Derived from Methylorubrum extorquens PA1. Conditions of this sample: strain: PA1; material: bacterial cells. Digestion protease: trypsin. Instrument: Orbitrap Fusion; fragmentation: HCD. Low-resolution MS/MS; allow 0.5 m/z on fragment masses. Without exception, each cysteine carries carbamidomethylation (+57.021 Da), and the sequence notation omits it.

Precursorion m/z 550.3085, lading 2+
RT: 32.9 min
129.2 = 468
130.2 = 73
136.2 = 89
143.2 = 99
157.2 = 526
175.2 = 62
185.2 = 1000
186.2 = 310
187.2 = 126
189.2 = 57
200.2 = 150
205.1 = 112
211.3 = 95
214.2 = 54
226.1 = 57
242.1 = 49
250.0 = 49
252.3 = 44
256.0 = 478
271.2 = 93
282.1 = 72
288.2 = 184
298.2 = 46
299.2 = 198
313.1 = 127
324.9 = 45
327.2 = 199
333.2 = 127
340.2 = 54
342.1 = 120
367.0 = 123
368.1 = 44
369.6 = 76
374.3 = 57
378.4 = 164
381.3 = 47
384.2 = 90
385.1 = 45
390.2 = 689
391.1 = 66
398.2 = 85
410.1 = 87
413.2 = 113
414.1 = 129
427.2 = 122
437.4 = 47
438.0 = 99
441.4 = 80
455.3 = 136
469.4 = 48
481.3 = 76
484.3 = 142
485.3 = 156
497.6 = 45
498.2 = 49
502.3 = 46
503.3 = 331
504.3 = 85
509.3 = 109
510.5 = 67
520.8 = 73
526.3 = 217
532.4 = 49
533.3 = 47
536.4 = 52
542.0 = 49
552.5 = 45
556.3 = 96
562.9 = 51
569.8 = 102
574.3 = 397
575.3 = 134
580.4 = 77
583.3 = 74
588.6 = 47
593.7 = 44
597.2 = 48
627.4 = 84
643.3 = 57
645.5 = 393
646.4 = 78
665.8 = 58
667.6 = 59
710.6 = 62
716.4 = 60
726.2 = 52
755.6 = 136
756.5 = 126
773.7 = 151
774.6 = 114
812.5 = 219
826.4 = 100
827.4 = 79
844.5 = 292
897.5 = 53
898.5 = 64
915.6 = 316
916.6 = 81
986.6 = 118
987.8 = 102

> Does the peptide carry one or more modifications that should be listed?
No, nothing to report.

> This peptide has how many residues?
Peptide length = 12 residues.

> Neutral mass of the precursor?
1098.602 Da = 2 × (m/z − 1.00728).

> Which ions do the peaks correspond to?
ion	m/z
y2+	205.1
y3+	333.2
y4+	390.2
y5+	503.3
y6+	574.3
y7+	645.5
y9+	844.5
y10+	915.6
y11+	986.6
b2+	185.2
b3+	256.0
b4+	327.2
b5+	455.3
b6+	526.3
b8+	710.6
y5-H2O+	485.3
y6-H2O+	556.3
y7-H2O+	627.4
y10-H2O+	897.5
y10-NH3+	898.5
b5-H2O+	437.4
b6-NH3+	509.3
b7-NH3+	580.4
a2+	157.2
a4+	299.2
a5+	427.2
y4+ isotope	391.1
y5+ isotope	504.3
y6+ isotope	575.3
y7+ isotope	646.4
y10+ isotope	916.6

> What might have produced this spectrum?
LAAAQAALGKDA [0.99]